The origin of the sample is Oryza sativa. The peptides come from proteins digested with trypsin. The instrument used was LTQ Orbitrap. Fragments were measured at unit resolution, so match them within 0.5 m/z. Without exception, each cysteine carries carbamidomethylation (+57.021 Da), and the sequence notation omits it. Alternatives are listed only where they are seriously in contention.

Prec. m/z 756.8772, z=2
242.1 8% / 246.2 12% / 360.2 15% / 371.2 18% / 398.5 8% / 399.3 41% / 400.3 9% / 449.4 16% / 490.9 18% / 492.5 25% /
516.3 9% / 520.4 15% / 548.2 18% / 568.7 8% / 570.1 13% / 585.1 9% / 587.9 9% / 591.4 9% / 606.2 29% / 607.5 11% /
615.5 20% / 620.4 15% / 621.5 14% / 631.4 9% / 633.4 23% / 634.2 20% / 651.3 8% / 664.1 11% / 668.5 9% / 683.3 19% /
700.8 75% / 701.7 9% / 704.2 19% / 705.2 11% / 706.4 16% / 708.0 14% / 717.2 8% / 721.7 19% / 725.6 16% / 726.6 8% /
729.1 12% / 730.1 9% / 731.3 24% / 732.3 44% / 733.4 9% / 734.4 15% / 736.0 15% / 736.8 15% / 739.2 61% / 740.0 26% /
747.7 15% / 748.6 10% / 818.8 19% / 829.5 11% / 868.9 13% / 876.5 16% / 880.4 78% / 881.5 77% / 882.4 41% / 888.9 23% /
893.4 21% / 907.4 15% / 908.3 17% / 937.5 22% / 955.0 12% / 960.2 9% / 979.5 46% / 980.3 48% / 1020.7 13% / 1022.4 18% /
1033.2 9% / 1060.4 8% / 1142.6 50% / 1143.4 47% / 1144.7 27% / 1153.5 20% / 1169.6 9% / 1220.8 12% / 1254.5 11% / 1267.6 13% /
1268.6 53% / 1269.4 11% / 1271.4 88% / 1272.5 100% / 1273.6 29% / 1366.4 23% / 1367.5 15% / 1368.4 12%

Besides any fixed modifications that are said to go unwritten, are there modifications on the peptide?
No, none to report.

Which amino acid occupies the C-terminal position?
K, that is, lysine.

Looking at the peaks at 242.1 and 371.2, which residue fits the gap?
With a residue mass of 129.0, glutamate (E) matches the gap of 129.1.

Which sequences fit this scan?
LKEYVMEEMNVK
Confidence: almost certain

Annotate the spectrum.
880.4 y7, 700.8 y11 2+, 1142.6 y9, 979.5 y8, 732.3 y6-NH3, 731.3 y6-H2O, 633.4 b5, 893.4 b7, 1153.5 b9, 371.2 b3, 1022.4 b8, 620.4 y5, 360.2 y3, 747.7 precursor-H2O 2+, 1267.6 b10, 246.2 y2, 1254.5 y10-NH3, 516.3 b4-H2O, 733.4 y6-NH3 iso1, 242.1 b2